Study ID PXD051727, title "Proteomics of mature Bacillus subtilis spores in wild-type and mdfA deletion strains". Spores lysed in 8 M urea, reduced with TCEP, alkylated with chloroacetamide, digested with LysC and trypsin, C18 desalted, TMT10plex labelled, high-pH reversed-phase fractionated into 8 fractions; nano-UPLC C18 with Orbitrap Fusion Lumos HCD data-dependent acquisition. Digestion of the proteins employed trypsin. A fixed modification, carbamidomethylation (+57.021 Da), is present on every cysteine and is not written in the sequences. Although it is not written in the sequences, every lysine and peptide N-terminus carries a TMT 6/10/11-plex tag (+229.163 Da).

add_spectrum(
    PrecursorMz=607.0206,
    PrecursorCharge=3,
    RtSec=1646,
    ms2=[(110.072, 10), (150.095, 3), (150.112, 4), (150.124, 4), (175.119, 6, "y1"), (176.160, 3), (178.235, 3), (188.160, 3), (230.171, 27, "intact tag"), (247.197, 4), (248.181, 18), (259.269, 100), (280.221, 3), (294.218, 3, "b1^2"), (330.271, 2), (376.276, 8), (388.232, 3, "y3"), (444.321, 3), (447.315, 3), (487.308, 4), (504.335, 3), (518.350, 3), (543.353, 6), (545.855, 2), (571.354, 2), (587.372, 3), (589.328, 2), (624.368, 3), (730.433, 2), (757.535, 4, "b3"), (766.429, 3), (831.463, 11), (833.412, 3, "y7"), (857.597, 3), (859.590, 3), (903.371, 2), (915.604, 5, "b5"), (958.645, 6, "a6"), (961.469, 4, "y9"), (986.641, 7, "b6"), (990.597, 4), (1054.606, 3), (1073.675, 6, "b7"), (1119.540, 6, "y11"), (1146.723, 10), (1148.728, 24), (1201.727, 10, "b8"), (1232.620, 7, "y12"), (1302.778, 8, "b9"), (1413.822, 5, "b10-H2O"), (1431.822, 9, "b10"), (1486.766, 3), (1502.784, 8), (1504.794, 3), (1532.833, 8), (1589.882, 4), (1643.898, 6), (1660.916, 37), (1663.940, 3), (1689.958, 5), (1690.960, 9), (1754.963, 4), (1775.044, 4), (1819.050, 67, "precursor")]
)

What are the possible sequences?
KLGTGASQTEVNR 99%

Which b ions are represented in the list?
b1, b3, b5, b6, b7, b8, b9 and b10.

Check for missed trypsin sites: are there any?
Number missed: 1, directly after K1.

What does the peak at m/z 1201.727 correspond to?
Peak m/z 1201.727 -> b8: the first 8 residues (KLGTGASQ), charge 1+.

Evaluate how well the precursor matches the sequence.
From the calculated m/z, 607.0194, an error of +1.9 ppm follows.